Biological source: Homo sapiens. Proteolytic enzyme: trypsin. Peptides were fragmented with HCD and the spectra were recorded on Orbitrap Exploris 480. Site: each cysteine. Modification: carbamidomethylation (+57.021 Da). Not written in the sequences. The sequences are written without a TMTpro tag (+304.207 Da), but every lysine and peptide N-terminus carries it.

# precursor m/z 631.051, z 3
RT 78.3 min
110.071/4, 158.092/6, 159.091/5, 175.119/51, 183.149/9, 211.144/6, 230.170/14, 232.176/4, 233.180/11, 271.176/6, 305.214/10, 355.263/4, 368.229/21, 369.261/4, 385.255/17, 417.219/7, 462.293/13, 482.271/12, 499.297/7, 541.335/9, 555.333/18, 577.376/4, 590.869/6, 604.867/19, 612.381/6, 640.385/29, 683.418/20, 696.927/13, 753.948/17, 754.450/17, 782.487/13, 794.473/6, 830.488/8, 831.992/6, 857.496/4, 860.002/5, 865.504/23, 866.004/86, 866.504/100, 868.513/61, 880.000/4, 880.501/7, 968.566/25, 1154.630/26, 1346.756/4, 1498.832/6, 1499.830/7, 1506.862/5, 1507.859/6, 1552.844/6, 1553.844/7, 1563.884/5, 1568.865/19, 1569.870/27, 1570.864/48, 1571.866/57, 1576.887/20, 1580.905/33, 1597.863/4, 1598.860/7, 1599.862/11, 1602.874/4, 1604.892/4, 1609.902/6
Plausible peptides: {"KGEWVALNPLR": "99%"}
Mods: only the fixed ones; Elemental formula: C75[13C]14H145N19[15N]4O21; Bond coverage: 8 of 10; Protein's organism: Homo sapiens; Order not fixed by the main ion series: G2-E3, P9-L10
Assignments:
* 175.119 = y1
* 385.255 = y3
* 499.297 = y4
* 612.381 = y5
* 683.418 = y6
* 782.487 = y7
* 968.566 = y8
* 1154.630 = y10
* 369.261 = b1 2+
* 462.293 = b3 2+
* 555.333 = b4 2+
* 604.867 = b5 2+
* 640.385 = b6 2+
* 696.927 = b7 2+
* 753.948 = b8 2+
* 158.092 = y1-NH3
* 271.176 = y2-NH3
* 368.229 = y3-NH3
* 482.271 = y4-NH3
* 159.091 = immonium W
* 305.214 = tag ion
* 754.450 = b8 2+ 13C